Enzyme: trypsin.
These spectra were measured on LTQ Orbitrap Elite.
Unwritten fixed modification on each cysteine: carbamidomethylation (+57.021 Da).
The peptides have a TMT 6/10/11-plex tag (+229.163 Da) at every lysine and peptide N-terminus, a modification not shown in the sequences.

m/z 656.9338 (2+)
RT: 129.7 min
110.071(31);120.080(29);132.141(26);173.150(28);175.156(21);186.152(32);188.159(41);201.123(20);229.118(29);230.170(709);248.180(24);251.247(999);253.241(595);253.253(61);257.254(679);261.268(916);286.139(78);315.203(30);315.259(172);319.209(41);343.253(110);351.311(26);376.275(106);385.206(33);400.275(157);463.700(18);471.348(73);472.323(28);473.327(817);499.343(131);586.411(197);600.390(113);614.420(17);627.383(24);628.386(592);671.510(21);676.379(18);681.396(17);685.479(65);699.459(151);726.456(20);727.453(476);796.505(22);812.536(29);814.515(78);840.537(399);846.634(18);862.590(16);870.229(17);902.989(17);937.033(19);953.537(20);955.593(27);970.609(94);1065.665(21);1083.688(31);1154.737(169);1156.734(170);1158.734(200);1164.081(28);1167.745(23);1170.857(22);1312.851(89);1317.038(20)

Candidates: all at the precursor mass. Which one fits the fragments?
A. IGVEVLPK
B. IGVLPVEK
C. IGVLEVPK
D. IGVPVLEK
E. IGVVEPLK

A. Matched b and y fragment ions: 12 for A, 6 for B, 8 for C, 6 for D and 8 for E.

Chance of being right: 99%
Peak assignments: 230.170 -> intact tag, 286.139 -> int(GVE), 315.259 -> a1, 343.253 -> b1, 376.275 -> y1, 385.206 -> int(GVEV), 400.275 -> b2, 471.348 -> a3, 473.327 -> y2, 499.343 -> b3, 586.411 -> y3, 600.390 -> a4, 628.386 -> b4, 685.479 -> y4, 699.459 -> a5, 727.453 -> b5, 796.505 -> y5-H2O, 814.515 -> y5, 840.537 -> b6, 970.609 -> y7, 1312.851 -> parent